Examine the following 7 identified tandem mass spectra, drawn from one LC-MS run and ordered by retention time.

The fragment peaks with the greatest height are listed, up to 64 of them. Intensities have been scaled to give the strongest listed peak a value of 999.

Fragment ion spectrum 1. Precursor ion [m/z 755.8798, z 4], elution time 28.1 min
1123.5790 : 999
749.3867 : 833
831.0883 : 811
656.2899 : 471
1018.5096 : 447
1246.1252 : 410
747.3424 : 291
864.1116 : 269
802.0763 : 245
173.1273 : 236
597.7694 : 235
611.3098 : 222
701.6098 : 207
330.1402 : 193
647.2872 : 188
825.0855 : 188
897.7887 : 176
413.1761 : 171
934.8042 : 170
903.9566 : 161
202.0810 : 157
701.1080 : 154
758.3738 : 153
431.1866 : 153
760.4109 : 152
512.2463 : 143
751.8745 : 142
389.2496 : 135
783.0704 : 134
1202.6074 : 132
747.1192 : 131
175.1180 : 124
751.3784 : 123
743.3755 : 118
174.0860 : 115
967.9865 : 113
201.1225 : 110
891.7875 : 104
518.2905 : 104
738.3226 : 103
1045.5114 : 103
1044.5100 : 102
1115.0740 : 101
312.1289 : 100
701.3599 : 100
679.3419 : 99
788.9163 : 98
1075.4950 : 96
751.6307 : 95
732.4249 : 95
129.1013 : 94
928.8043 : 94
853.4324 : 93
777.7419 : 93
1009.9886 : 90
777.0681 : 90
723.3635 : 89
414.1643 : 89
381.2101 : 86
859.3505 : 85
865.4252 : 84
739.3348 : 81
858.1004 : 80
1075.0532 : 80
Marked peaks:
  129.1013 y1-H2O+
  174.0860 a2+
  201.1225 y2-NH3+
  202.0810 b2+
  312.1289 b3-H2O+
  330.1402 b3+
  413.1761 b4-H2O+
  414.1643 b4-NH3+
  431.1866 b4+
  512.2463 b5-H2O+
  518.2905 y5+
  679.3419 y18+++
  732.4249 y7+
  749.3867 y20+++
  751.3784 prec-H2O++++
  751.6307 prec-NH3++++
  783.0704 y21+++
  788.9163 y14++
  802.0763 y22+++
  831.0883 y23+++
  853.4324 y15++
  864.1116 y24+++
  897.7887 y25+++
  903.9566 y16++
  967.9865 y17++
  1009.9886 y18-NH3++
  1018.5096 y18++
  1075.0532 y19++
  1115.0740 y20-NH3++
  1123.5790 y20++
  1202.6074 y22++
  1246.1252 y23++
Possible sequences:
* NSQTVSGTPITQTESKKEENETISNVAK: almost certain, 99%
Theoretical neutral mass: 3019.4946 Da
Error: -1.5 ppm
Measured neutral mass: 3019.490 Da

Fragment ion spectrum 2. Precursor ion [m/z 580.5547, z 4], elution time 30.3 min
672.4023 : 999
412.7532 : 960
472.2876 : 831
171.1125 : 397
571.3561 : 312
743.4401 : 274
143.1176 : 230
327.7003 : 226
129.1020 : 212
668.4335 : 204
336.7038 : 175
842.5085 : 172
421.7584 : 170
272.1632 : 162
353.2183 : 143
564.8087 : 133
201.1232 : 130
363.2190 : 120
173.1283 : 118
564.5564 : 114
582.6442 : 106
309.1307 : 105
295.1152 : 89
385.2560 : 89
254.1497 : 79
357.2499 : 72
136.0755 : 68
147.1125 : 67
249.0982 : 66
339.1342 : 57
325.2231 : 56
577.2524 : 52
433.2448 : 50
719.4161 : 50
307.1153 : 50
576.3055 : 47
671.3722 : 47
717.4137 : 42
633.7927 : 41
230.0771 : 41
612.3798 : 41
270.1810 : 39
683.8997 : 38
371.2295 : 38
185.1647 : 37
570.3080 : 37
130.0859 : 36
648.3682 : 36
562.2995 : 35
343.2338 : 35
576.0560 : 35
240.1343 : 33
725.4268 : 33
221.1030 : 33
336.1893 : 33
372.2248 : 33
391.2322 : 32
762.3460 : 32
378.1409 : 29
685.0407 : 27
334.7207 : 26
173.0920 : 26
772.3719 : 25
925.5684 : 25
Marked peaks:
  129.1020 y1-H2O+
  130.0859 y1-NH3+
  147.1125 y1+
  221.1030 a2+
  249.0982 b2+
  334.7207 y6++
  357.2499 y3+
  378.1409 b3+
  564.5564 prec-CH4SO++++
  564.8087 prec-CH4SO++++ isotope
  576.0560 prec-H2O++++
  576.3055 prec-H2O++++ isotope
  577.2524 b10++
  633.7927 b11++
  668.4335 y6+
  683.8997 y12++
  719.4161 y13++
  762.3460 b13++
  925.5684 y8+
Possible sequences:
* (-17.03)-QHEM(+15.99)KTQAAELQEKPLTPLK: highly likely, 90%
Theoretical neutral mass: 2318.1940 Da
Error: -1.9 ppm
Measured neutral mass: 2318.190 Da

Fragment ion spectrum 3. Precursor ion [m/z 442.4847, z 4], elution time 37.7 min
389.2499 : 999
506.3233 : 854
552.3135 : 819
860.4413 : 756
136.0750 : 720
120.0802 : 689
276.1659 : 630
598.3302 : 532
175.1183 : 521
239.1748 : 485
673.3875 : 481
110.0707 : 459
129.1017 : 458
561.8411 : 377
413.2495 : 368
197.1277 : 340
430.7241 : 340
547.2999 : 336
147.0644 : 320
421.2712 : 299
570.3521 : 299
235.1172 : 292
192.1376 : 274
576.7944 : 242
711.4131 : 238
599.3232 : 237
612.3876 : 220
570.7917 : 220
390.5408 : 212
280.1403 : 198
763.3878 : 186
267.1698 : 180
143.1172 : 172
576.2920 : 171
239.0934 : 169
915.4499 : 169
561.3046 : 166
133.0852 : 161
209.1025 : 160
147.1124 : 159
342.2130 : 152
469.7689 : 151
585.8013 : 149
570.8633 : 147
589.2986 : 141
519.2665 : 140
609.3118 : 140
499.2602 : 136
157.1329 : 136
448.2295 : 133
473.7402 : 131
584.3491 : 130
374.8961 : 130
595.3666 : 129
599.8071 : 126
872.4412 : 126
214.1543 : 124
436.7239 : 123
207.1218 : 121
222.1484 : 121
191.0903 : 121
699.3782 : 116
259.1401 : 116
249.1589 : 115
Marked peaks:
  110.0707 imm. H
  120.0802 imm. F
  136.0750 imm. Y
  175.1183 y1+
  214.1543 a2+
  259.1401 y2-NH3+
  276.1659 y2+
  389.2499 y3+
  552.3135 y4+
  589.2986 internal PKDTF
  609.3118 b5-H2O+
  699.3782 y5+
  763.3878 y12++
  915.4499 y7+
Possible sequences:
* QIFTHPKDTFYITR: almost certain, 99%
Theoretical neutral mass: 1765.9152 Da
Error: -3.1 ppm
Measured neutral mass: 1765.910 Da

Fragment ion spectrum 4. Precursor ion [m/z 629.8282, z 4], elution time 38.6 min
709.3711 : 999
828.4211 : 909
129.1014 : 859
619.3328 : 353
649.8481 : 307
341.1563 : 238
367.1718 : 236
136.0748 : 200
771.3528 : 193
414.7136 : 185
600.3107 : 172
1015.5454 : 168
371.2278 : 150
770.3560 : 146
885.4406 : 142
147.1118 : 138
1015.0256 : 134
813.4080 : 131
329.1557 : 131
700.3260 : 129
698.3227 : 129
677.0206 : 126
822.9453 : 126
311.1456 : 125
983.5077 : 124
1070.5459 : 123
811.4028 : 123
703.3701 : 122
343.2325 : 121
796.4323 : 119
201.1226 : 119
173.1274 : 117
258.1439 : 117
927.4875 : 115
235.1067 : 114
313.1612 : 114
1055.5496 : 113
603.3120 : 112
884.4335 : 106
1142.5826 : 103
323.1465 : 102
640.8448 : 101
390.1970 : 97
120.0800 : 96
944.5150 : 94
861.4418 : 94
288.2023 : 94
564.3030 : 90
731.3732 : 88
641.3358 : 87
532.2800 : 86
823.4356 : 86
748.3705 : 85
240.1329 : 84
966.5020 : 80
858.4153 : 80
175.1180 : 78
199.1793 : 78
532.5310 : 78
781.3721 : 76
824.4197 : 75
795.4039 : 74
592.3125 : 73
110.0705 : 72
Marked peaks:
  110.0705 imm. H
  120.0800 imm. F
  129.1014 y1-H2O+
  136.0748 imm. Y
  147.1118 y1+
  235.1067 a2+
  390.1970 y4+
  414.7136 y8++
  532.2800 y19++++
  532.5310 y19++++ isotope
  564.3030 y20++++
  603.3120 y6+
  677.0206 y18+++
  703.3701 y13++
  709.3711 y19+++
  731.3732 y7+
  748.3705 b6+
  795.4039 b13++
  811.4028 y8-NH3+
  828.4211 y8+
  861.4418 b7+
  927.4875 y9+
  966.5020 y17++
  1015.0256 y18++
  1055.5496 b18-NH3++
Possible sequences:
* DFKPPYIYSHVNKVPQNVAGDK: almost certain, 99%
Theoretical neutral mass: 2515.2860 Da
Error: -0.9 ppm
Measured neutral mass: 2515.284 Da

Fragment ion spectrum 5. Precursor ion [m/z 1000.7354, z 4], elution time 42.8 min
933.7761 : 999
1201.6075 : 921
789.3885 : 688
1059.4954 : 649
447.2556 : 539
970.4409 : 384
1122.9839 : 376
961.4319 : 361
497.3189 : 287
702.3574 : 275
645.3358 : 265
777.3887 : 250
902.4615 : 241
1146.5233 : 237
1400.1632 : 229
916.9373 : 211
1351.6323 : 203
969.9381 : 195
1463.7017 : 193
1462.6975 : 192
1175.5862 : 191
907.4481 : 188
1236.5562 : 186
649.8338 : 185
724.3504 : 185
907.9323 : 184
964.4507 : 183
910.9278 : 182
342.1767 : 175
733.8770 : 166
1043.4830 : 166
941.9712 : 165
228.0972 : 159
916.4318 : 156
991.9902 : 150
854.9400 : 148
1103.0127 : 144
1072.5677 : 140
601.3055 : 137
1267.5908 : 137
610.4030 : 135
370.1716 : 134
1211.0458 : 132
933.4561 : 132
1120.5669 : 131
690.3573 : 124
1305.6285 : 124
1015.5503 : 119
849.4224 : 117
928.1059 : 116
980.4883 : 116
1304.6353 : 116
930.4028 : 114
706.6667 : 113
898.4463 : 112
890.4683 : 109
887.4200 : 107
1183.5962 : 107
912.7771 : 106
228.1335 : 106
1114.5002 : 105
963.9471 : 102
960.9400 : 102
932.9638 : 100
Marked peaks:
  497.3189 y4+
  601.3055 b11++
  610.4030 y5+
  649.8338 b12++
  706.6667 y19+++
  724.3504 y12++
  733.8770 b14++
  854.9400 b16++
  898.4463 b17++
  932.9638 b18-H2O++
  933.4561 b18-NH3++
  933.7761 y26+++
  941.9712 b18++
  961.4319 y17++
  1043.4830 b30+++
  1059.4954 y19++
  1072.5677 b10+
  1103.0127 y20++
  1146.5233 y21++
  1183.5962 b11-H2O+
  1201.6075 b11+
  1211.0458 y22++
  1267.5908 y23++
  1351.6323 y25++
  1400.1632 y26++
Possible sequences:
* KVKLEGSENSEPPALESSPVTGDNSPSEDFM(+15.99)DIPKPR: highly likely, 90%
Theoretical neutral mass: 3998.9055 Da
Error: +1.7 ppm
Measured neutral mass: 3998.912 Da

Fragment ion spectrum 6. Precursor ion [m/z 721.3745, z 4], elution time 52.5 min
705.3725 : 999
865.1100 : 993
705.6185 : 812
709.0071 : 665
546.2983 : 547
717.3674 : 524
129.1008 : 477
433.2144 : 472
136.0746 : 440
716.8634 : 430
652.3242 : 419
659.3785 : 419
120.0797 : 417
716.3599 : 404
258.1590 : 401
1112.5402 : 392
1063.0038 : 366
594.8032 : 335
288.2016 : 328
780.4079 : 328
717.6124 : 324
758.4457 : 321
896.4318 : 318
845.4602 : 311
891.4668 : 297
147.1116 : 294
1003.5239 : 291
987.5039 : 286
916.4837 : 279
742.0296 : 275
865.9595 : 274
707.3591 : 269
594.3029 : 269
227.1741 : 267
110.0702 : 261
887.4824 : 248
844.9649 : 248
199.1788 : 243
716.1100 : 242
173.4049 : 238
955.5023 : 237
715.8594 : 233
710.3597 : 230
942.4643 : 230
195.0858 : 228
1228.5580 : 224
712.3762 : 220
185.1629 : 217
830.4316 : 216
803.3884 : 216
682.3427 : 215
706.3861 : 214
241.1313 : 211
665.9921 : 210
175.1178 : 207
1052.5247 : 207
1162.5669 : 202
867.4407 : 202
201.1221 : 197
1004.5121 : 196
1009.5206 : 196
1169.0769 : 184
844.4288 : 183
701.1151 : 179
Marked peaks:
  120.0797 imm. F
  136.0746 imm. Y
  175.1178 y1+
  433.2144 y4+
  546.2983 y5+
  652.3242 b5+
  659.3785 y6+
  665.9921 b16+++
  682.3427 y23++++
  709.0071 b17+++
  716.8634 prec-H2O++++
  742.0296 b18+++
  758.4457 y7+
  780.4079 b6+
  830.4316 y14++
  865.9595 y15++
  887.4824 y8+
  955.5023 y17-CH4SO++
  987.5039 y17++
  1063.0038 b17++
  1112.5402 b18++
  1169.0769 b19++
Possible sequences:
* RANFYKENEAM(+15.99)LRENIEVILSNGR: highly likely, 90%
Theoretical neutral mass: 2881.4505 Da
Error: +6.4 ppm
Measured neutral mass: 2881.469 Da

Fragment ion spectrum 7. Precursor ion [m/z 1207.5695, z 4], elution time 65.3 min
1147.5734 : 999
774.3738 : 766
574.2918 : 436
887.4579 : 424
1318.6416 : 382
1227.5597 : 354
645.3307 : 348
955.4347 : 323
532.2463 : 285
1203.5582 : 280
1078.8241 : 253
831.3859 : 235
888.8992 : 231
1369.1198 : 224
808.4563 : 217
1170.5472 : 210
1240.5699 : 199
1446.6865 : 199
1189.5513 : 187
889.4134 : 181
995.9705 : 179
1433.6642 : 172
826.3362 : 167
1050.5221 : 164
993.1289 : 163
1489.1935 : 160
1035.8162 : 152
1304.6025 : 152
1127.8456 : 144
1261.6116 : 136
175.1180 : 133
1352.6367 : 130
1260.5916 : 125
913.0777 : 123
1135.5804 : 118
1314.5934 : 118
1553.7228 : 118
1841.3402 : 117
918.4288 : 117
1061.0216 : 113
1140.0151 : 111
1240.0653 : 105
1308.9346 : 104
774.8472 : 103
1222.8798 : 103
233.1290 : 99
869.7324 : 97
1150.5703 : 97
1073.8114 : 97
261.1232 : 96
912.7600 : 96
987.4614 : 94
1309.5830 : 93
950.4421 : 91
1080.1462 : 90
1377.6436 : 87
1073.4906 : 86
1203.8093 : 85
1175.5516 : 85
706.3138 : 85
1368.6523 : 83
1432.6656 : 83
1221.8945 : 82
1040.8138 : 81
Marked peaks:
  175.1180 y1+
  233.1290 internal PY-CO
  261.1232 internal PY
  532.2463 y4+
  574.2918 y9++
  645.3307 y5+
  706.3138 b11++
  774.3738 y6+
  774.8472 b12++
  826.3362 b6+
  831.3859 b13++
  869.7324 b21+++
  887.4579 y7+
  888.8992 b14++
  912.7600 b22+++
  955.4347 b23+++
  987.4614 b16-NH3++
  993.1289 b24+++
  995.9705 b16++
  1035.8162 b25+++
  1050.5221 y8+
  1078.8241 b26+++
  1127.8456 b27+++
  1140.0151 b18++
  1147.5734 y9+
  1170.5472 b28+++
  1189.5513 b29+++
  1227.5597 b30+++
  1240.0653 b20++
  1240.5699 b20++ isotope
  1261.6116 y10+
  1318.6416 y11+
  1432.6656 b23++
  1446.6865 y12+
  1489.1935 b24++
Possible sequences:
* DYRFEDATREQHIDTIC(+57.02)QSIQEQIQEFQGNPYIELNQDR: almost certain, 99%
Theoretical neutral mass: 4826.2267 Da
Error: +4.6 ppm
Measured neutral mass: 4826.249 Da

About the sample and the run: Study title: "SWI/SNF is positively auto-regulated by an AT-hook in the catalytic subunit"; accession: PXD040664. Sample organism: Saccharomyces cerevisiae. FLAG-purified SWI/SNF with 29N59 nucleosomes and Gal4-VP16, BS3 crosslinked, TCA precipitated, reduced, alkylated, trypsin digested, C18 desalted, strong cation exchange fractionated; LTQ Orbitrap Elite; pLink and Nexus crosslink search. Sample details: material: purified SWI/SNF complex bound to nucleosomes; treatment: BS3 crosslinking; dose: 115 uM BS3; time: 2 h crosslinking. Digestion protease: trypsin. The peptide ions were fragmented by HCD; the mass spectrometer was LTQ Orbitrap Elite.